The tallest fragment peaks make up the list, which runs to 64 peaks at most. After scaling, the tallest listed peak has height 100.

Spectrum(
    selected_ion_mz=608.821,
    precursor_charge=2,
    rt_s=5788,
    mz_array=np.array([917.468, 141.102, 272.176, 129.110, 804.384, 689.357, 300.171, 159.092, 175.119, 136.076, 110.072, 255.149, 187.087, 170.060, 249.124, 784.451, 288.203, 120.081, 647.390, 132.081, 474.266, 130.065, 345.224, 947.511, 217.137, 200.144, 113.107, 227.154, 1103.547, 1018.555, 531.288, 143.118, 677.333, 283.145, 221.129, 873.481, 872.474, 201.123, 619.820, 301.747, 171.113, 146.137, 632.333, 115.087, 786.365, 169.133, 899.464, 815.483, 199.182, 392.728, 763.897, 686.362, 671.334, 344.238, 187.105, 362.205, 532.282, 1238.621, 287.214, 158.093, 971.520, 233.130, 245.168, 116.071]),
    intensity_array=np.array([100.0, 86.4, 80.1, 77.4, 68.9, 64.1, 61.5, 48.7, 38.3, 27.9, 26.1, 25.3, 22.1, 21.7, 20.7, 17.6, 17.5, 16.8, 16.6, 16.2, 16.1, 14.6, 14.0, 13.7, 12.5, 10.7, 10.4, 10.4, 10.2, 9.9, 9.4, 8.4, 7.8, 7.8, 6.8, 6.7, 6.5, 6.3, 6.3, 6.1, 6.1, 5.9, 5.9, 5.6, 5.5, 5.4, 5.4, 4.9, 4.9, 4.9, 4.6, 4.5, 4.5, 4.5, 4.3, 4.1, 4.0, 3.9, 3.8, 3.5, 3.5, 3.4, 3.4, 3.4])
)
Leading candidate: IWIDGTGEGLR [99%]
Modifications: none | Monoisotopic mass: 1215.6248 Da | Matched intensity: 48% | Backbone bonds with an ion: 10 of 10 | Source protein: Glutamine synthetase (GLUL, P15104) | Species: Homo sapiens | Neutral mass: 1215.627 Da
Explained peaks:
143.118,GL-CO internal
158.093,y1-NH3
159.092,imm(W)
171.113,GL internal
175.119,y1
272.176,a2
288.203,y2
300.171,b2
345.224,y3
474.266,y4
531.288,y5
632.333,y6
689.357,y7
804.384,y8
899.464,y9-H2O
917.468,y9
1103.547,y10

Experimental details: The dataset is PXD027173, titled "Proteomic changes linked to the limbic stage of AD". Organism: Homo sapiens. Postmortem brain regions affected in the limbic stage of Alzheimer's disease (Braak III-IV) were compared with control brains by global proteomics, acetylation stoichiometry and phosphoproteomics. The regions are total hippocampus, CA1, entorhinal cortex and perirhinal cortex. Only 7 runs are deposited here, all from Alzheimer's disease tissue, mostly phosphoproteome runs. Sample details: material: brain tissue, entorhinal cortex; clinical group: Alzheimer's disease (Braak stage III-IV); extract: NAS-d3 chemical acetylation, unenriched peptides (global proteome and acetylome). The peptides result from digestion with trypsin. The mass spectrometer used was Q Exactive HF, with HCD as the fragmentation method.